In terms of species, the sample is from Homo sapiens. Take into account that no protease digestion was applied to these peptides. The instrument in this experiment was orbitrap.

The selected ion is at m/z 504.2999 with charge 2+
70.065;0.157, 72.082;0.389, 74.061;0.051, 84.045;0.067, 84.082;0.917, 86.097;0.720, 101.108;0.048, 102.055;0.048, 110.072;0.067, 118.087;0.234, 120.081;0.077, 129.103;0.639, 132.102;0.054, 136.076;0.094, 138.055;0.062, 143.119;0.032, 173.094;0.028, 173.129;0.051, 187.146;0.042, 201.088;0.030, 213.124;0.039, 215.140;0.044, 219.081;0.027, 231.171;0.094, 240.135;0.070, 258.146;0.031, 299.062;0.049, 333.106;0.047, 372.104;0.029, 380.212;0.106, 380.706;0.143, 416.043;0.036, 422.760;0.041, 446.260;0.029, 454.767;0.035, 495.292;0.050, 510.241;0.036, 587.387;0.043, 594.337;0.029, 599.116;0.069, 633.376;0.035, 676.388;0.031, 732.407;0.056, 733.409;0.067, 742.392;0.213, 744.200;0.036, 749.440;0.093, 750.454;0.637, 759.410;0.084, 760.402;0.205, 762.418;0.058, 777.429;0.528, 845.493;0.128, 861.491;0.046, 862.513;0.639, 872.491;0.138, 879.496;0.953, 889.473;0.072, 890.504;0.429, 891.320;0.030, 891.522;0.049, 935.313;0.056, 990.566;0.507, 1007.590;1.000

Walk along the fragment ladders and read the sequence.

The neutral mass calculated from the precursor m/z 504.2999 and charge 2+ is 1006.585 Da.

Starting from water plus a proton (19.018), the y series reads from the C-terminus:
y1 118.087: +99.069 = V
y2 231.171: +113.084 = L/I
y 587.387: +356.216 = a stretch that the mass alone does not identify
y 750.454: +163.067 = Y
y 879.496: +129.042 = E
From the last y ion to the intact peptide (MH+): 128.10 = K

Start at 1.007 (a proton) and follow the b series from the N-terminus:
b2 258.146: +257.139 = possibly E + K, or R + T
b 777.429: +519.283 = a stretch that the mass alone does not identify
b 890.504: +113.075 = L/I
From the final b ion to the whole peptide (MH+ minus water): 99.08 = V

These steps get as far as KEY[356.216 Da]LV, leaving the gaps open. Mass does not tell L from I, so L stands for either.

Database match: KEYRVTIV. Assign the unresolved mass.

The gap of 356.216 is RVT, calculated 356.217.
Its calculated mass is 1006.581 Da, and the precursor gives 1006.585.

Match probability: 99%
Matched peaks:
p	1007.590
y7	879.496
imm K-17	84.082
imm L/I	86.097
a7	862.513
y6	750.454
b6	777.429
b7	890.504
imm V	72.082
y1	118.087
b6-17	760.402
b6-17^2	380.706
b6-18^2	380.212
y2	231.171
imm Y	136.076
b2-18	240.135
imm E-18	84.045
imm T	74.061
p-18^2	495.292
a1	101.108
imm E	102.055
y7-18	861.491
internal-TI	215.140
y5	587.387
internal-TI-28	187.146
b2	258.146